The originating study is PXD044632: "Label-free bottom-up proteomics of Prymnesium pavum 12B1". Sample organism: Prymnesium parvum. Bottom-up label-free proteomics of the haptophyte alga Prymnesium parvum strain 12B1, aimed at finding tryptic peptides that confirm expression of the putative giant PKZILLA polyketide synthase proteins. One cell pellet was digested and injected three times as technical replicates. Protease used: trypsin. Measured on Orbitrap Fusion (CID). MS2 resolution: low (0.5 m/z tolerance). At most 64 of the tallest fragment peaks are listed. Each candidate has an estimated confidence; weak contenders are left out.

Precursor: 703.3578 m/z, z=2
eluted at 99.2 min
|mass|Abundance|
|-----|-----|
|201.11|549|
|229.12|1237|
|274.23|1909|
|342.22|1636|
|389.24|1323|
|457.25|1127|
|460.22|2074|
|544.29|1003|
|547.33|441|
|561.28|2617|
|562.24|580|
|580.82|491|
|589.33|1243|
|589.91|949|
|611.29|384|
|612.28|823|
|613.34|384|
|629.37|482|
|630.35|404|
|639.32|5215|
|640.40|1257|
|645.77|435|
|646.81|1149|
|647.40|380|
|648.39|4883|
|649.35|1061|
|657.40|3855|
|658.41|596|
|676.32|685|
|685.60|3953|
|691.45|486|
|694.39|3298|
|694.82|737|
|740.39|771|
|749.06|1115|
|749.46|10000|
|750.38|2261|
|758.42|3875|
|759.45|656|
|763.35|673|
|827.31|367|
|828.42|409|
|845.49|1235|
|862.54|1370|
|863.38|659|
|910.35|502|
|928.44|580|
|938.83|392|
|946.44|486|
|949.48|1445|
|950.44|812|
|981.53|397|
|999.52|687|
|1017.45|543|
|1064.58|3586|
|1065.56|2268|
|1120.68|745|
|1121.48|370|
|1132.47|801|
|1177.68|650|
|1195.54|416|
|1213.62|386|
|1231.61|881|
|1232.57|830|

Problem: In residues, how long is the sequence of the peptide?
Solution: 13 residues long.

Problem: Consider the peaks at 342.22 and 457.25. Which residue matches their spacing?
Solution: The match is aspartate (D): gap 115.03, residue mass 115.03.

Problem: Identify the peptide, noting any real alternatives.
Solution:
1. DLIDSITSTADVR, probability 0.99

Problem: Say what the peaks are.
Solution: 201.11 a2; 229.12 b2; 274.23 y2; 342.22 b3; 389.24 y3; 457.25 b4; 460.22 y4; 544.29 b5; 561.28 y5; 562.24 y5 iso1; 589.33 y11^2; 629.37 a6; 639.32 b6-18; 640.40 b6-18 iso1; 645.77 y12^2; 648.39 y6; 649.35 y6 iso1; 657.40 b6; 658.41 b6 iso1; 694.39 parent-18^2; 740.39 b7-18; 749.46 y7; 750.38 y7 iso1; 758.42 b7; 759.45 b7 iso1; 828.42 b8-17; 845.49 b8; 862.54 y8; 863.38 y8 iso1; 928.44 b9-18; 946.44 b9; 949.48 y9; 950.44 y9 iso1; 999.52 b10-18; 1017.45 b10; 1064.58 y10; 1065.56 y10 iso1; 1132.47 b11; 1177.68 y11; 1213.62 b12-18; 1231.61 b12; 1232.57 b12 iso1

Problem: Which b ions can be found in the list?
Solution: b2, b3, b4, b5, b6, b7, b8, b9, b10, b11 and b12.